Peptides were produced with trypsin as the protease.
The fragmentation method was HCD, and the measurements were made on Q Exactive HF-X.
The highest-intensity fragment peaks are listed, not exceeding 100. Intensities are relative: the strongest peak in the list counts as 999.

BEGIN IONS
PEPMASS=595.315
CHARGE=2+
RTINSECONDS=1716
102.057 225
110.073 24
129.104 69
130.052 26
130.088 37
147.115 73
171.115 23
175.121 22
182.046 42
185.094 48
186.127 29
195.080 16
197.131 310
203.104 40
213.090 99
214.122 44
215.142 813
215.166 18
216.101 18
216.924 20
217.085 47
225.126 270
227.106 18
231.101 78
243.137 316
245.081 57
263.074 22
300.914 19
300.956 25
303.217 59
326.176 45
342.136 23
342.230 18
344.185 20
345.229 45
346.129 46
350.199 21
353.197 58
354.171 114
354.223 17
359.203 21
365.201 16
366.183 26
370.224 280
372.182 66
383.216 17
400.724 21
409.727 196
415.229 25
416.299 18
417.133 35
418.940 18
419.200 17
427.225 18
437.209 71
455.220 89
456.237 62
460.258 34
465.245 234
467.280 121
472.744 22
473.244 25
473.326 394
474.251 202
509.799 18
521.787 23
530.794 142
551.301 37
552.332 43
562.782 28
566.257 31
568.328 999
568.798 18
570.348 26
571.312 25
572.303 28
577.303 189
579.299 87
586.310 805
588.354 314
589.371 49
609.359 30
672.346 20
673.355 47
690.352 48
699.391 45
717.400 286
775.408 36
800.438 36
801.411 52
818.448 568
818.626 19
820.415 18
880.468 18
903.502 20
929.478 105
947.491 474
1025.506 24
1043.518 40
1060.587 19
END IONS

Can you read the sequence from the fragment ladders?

The neutral mass is 1188.615 Da for the 2+ precursor at m/z 595.315.

y-ion series, C-terminus onward, starting at 19.018 (water plus a proton):
y1 147.115: +128.097 = K
y2 303.217: +156.102 = R
y3 416.299: +113.082 = L/I
y4 473.326: +57.027 = G
y5 588.354: +115.028 = D
y6 717.400: +129.046 = E
y7 818.448: +101.048 = T
y8 947.491: +129.043 = E
y9 1060.587: +113.096 = L/I
MH+ minus the last y ion: 129.04 = E

For the b series, read from the N-terminus and start from a proton (1.007):
b2 243.137: +242.130 = a mass that would fit E + L/I, or K + N
b3 372.182: +129.045 = E
b 1043.518: +671.336 = residues not identified by this step
The last b ion falls 128.09 short of MH+ minus water, which corresponds to K

The spectrum is assigned to ELETEDGLRK, calculated mass 1188.599 Da. The mass differences alone cannot distinguish L from I.

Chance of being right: 99%
Interpreted peaks: 215.14 = a(2), 586.31 = precursor-H2O++, 818.45 = y(7), 947.49 = y(8), 473.33 = y(4), 243.14 = b(2), 588.35 = y(5), 717.40 = y(6), 225.13 = b(2)-H2O, 465.25 = y(8)-H2O++, 102.06 = a(1), 474.25 = y(8)++, 409.73 = y(7)++, 530.79 = y(9)++, 354.17 = b(3)-H2O, 929.48 = y(8)-H2O, 213.09 = internal-ET-H2O, 455.22 = b(4)-H2O, 231.10 = internal-ET, 147.12 = y(1), 129.10 = y(1)-H2O, 372.18 = b(3), 303.22 = y(2), 245.08 = internal-ED, 217.09 = internal-ED-CO, 346.13 = internal-TED, 699.39 = y(6)-H2O, 203.10 = internal-ET-CO, 1043.52 = b(9), 130.09 = y(1)-NH3, 800.44 = y(7)-H2O, 570.35 = y(5)-H2O, 1025.51 = b(9)-H2O, 521.79 = y(9)-H2O++, 171.12 = internal-GL, 359.20 = y(6)++, 350.20 = y(6)-H2O++, 400.72 = y(7)-H2O++, 344.19 = a(3), 1060.59 = y(9), 416.30 = y(3)